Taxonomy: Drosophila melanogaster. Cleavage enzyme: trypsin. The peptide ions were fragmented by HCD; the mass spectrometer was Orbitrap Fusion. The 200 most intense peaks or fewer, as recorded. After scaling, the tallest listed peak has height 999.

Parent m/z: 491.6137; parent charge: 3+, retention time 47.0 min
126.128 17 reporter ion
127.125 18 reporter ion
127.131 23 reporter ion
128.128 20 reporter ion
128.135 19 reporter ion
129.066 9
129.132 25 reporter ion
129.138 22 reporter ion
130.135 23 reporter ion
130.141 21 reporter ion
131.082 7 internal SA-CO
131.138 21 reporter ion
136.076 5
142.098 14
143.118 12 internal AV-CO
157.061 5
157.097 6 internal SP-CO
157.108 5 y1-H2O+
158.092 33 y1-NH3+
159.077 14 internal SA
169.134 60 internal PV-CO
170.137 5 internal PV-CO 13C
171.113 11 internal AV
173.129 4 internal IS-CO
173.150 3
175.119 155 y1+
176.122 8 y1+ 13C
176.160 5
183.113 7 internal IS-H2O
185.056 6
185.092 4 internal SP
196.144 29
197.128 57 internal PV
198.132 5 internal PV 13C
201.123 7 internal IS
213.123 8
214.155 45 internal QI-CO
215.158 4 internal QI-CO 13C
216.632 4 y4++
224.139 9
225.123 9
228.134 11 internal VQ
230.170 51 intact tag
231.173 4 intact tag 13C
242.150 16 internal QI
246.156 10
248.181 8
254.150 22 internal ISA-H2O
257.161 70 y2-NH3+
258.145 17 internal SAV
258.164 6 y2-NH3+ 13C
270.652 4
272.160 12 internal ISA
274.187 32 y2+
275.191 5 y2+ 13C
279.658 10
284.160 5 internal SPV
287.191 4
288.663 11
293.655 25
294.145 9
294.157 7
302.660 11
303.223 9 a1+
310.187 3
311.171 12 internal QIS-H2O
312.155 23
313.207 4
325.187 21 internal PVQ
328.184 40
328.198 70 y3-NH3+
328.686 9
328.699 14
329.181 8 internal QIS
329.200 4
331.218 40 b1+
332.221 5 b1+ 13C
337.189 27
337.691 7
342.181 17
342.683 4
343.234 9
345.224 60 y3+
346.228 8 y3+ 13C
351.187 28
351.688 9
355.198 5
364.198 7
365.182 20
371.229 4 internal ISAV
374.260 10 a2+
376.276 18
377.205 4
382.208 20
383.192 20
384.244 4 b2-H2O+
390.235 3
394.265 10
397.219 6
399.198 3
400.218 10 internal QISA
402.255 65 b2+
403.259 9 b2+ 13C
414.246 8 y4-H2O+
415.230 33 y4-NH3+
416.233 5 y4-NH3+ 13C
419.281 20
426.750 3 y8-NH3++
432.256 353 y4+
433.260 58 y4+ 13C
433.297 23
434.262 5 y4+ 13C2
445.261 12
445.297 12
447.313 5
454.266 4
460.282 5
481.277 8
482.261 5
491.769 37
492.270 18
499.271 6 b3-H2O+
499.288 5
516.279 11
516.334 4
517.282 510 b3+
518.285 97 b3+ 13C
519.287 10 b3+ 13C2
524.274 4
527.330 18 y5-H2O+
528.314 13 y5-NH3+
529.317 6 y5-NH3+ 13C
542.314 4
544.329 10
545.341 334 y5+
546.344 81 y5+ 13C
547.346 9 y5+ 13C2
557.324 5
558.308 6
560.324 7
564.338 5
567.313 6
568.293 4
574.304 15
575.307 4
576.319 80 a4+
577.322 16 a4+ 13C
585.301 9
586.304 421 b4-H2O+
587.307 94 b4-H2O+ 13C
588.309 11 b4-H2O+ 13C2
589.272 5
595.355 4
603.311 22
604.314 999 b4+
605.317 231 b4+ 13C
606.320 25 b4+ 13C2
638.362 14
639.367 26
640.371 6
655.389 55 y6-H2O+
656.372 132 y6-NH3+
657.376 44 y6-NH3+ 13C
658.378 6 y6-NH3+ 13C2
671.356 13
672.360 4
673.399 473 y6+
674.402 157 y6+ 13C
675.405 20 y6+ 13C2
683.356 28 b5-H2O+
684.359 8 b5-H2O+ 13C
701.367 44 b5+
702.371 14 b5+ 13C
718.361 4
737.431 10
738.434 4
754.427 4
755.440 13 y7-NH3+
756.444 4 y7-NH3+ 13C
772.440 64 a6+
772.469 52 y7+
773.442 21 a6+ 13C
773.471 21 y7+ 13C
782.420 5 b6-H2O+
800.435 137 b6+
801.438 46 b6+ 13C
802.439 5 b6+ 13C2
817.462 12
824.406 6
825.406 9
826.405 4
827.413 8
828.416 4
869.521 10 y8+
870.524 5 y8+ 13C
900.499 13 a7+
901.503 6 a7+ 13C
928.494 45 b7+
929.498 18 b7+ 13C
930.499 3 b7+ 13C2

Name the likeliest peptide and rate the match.
[TMT6plex]-TADSPVQISAVR, secure

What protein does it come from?
Hsc70Cb, isoform G (Hsp110, M9MSL3), residues 755 to 766.

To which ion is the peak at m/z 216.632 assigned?
mz=216.632; ion=y4++; description=the last 4 residues (SAVR), charge 2+

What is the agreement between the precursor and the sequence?
From the calculated m/z, 491.6139, an error of -0.3 ppm follows.